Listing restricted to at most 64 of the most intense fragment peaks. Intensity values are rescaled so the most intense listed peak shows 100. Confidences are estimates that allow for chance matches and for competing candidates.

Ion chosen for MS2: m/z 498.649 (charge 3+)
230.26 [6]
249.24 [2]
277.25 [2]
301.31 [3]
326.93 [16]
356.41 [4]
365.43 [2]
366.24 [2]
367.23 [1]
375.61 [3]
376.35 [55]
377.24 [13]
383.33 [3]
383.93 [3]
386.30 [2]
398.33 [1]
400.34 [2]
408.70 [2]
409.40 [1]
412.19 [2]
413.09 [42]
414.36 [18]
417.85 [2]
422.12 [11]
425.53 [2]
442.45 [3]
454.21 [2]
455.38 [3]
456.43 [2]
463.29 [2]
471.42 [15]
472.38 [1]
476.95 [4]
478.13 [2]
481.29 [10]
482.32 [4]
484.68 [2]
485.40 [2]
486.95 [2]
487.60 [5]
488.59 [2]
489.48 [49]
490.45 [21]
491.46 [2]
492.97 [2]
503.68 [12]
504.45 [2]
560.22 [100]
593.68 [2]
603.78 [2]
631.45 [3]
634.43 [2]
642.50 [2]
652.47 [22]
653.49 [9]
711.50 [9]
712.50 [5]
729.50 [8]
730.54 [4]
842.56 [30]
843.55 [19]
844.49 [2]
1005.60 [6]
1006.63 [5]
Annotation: 376.35 -> y1 | 489.48 -> y2 | 652.47 -> y3 | 326.93 -> y3^2 | 383.33 -> y4^2 | 301.31 -> b1 | 414.36 -> b2 | 642.50 -> b4 | 729.50 -> b5 | 365.43 -> b5^2 | 842.56 -> b6 | 422.12 -> b6^2 | 1005.60 -> b7 | 503.68 -> b7^2 | 560.22 -> b8^2 | 471.42 -> y2-H2O | 634.43 -> y3-H2O | 417.85 -> y5-H2O^2 | 711.50 -> b5-H2O | 356.41 -> b5-H2O^2 | 413.09 -> b6-H2O^2 | 386.30 -> a2 | 377.24 -> y1 isotope | 472.38 -> y2-H2O isotope | 490.45 -> y2 isotope | 653.49 -> y3 isotope | 712.50 -> b5-H2O isotope | 730.54 -> b5 isotope | 843.55 -> b6 isotope
Match: [TMT6plex]-ALDLSLYLK[TMT6plex] - 0.99
PTMs: a TMT 6/10/11-plex tag on the N-terminus and a TMT 6/10/11-plex tag on K9
Elemental formula: C65[13C]8H122N12[15N]2O18
Matched intensity: 84%
Bond coverage: 7 of 8
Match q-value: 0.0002
Protein match: Endoplasmic reticulum aminopeptidase 1 (ERAP1, Q9NZ08)
Position in protein: 657-665
Observed mass: 1492.925 Da
Residues whose order the peaks leave open: D3-L4

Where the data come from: The sample was prepared from Homo sapiens. The protease here was trypsin. Data were collected with CID fragmentation on Orbitrap Fusion Lumos. The fragment scans are low resolution (about ±0.5 m/z).